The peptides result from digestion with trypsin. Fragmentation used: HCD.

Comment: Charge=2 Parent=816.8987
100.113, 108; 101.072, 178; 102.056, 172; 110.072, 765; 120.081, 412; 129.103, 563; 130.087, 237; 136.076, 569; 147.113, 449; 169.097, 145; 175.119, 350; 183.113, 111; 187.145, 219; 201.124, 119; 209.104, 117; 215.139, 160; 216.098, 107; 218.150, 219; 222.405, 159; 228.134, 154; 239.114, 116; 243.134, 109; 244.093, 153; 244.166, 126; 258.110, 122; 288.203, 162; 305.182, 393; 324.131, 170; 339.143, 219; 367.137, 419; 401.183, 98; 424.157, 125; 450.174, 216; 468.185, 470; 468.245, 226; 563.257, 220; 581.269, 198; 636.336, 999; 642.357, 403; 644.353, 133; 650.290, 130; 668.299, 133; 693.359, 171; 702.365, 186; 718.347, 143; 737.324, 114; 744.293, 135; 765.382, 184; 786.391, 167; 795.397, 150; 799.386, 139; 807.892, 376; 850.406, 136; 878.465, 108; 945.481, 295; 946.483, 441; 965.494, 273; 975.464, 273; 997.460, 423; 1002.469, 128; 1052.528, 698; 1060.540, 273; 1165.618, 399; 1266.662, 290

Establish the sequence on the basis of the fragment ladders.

The 2+ precursor at m/z 816.8987 corresponds to a neutral mass of 1631.783 Da.

For the y series, read from the C-terminus and start from water plus a proton (19.018):
y1 147.113: +128.095 = K
y2 218.150: +71.037 = A
y3 305.182: +87.032 = S
y4 468.245: +163.063 = Y
y6 636.336: +168.091 = possibly A + P (order not shown)
y7 765.382: +129.046 = E
y8 878.465: +113.083 = L/I
y9 965.494: +87.029 = S
y10 1052.528: +87.034 = S
y11 1165.618: +113.090 = L/I
y12 1266.662: +101.044 = T
Delta (MH+ - last y): 366.13 = a gap, left open

b ions in order from the N-terminus, measured from a proton (1.007):
b? 367.137: +366.130 = a gap, left open
b? 468.185: +101.048 = T
b? 581.269: +113.084 = L/I
b? 668.299: +87.030 = S
b? 997.460: +329.161 = a gap, left open

From these steps alone: [gap 366.130]TLSSLE[gap 168.091]YSAK. Any L could be I.

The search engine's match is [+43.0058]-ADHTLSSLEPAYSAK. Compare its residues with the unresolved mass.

[+43.0058]-ADH weighs 366.129, for the gap of 366.130.
PA weighs 168.090, for the gap of 168.091.
Its calculated mass is 1631.779 Da, and the precursor gives 1631.783.

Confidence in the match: 0.99
Identified fragments:
y(6)	636.336
imm. H	110.072
y(10)	1052.528
imm. Y	136.076
y(1)-H2O	129.103
b(4)	468.185
y(1)	147.113
b(9)	997.460
b(3)	367.137
y(11)	1165.618
y(3)	305.182
p-H2O^2+	807.892
y(12)	1266.662
y(9)	965.494
y(1)-NH3	130.087
y(4)	468.245
b(5)-H2O	563.257
a(3)	339.143
int. TL-CO	187.145
y(2)	218.150
b(4)-H2O	450.174
b(5)	581.269
y(13)^2+	702.365
y(7)	765.382
imm. E	102.056
y(13)-H2O^2+	693.359
int. TL	215.139
int. PA	169.097
b(8)-H2O	850.406
b(6)	668.299
b(6)-H2O	650.290
y(2)-NH3	201.124
int. HT	239.114
b(7)-H2O	737.324
int. LE	243.134
y(8)	878.465